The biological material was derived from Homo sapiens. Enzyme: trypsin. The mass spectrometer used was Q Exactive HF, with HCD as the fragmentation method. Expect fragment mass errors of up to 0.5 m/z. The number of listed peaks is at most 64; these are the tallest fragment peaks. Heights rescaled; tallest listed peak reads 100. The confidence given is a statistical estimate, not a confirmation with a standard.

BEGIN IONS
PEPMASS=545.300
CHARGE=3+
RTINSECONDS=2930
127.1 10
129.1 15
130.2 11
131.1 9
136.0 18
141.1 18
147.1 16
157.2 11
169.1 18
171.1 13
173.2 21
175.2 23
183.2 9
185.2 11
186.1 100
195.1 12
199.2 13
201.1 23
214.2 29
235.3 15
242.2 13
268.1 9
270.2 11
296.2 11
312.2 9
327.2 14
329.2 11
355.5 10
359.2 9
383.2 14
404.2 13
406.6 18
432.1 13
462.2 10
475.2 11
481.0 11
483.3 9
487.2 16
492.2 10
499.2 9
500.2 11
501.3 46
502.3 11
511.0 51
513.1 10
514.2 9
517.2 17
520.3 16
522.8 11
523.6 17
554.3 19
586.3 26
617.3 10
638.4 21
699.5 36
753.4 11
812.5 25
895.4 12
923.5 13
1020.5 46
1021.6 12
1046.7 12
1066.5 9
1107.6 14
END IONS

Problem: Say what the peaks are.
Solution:
147.1 → y1
404.2 → y4
501.3 → y5
638.4 → y6
753.4 → y7
923.5 → y9
462.2 → y9(2+)
1020.5 → y10
511.0 → y10(2+)
1107.6 → y11
554.3 → y11(2+)
214.2 → b2
327.2 → b3
129.1 → y1-H2O
242.2 → y2-H2O
483.3 → y5-H2O
186.1 → a2
586.3 → a6
502.3 → y5 isotope
1021.6 → y10 isotope

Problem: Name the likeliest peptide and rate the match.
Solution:
1) NVLSLSPGIDHPGSLK | confident, 99%

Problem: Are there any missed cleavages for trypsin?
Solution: No.

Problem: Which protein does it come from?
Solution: Sodium- and chloride-dependent taurine transporter (SLC6A6, P31641), residues 202 to 217.